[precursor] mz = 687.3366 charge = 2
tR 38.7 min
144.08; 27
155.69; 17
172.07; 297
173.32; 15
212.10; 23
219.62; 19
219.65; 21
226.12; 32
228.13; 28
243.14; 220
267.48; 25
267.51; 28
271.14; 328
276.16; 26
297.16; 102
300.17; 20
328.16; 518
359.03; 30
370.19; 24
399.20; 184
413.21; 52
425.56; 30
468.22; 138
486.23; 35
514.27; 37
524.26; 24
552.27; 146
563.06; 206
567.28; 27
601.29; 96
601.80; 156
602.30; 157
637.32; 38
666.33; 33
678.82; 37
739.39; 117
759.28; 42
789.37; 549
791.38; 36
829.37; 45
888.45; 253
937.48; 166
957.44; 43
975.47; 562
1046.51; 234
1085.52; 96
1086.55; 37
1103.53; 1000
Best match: [+43.0058]-GAVGASVTSSTHEK (firm)
Modified residues: carbamylation on the N-terminus
Theoretical neutral mass: 1372.6583 Da
Mass error: +0.3 ppm
Explained intensity: 82%
Backbone bonds with an ion: 11 of 13
Organism: Homo sapiens
Neutral mass: 1372.659 Da
Marked peaks:
| m/z | ion |
|---|---|
| 276.16 | y_2+ |
| 413.21 | y_3+ |
| 514.27 | y_4+ |
| 601.29 | y_5+ |
| 789.37 | y_7+ |
| 888.45 | y_8+ |
| 975.47 | y_9+ |
| 1046.51 | y_10+ |
| 1103.53 | y_11+ |
| 552.27 | y_11++ |
| 601.80 | y_12++ |
| 637.32 | y_13++ |
| 172.07 | b_2+ |
| 271.14 | b_3+ |
| 328.16 | b_4+ |
| 399.20 | b_5+ |
| 486.23 | b_6+ |
| 1085.52 | y_11-H2O+ |
| 468.22 | b_6-H2O+ |
| 567.28 | b_7-H2O+ |
| 144.08 | a_2+ |
| 243.14 | a_3+ |
| 300.17 | a_4+ |
| 678.82 | precursor-NH3++ |
| 228.13 | AVG internal |
| 602.30 | y_12++ M+1 |

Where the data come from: Organism: Homo sapiens. Conditions of this sample: strain: NB4; material: cells; medium: RPMI-1640; method: label-free nanoLC-MS/MS, Q Exactive, Top10 HCD. Enzyme used for proteolysis: trypsin. Fragment ions were generated by HCD.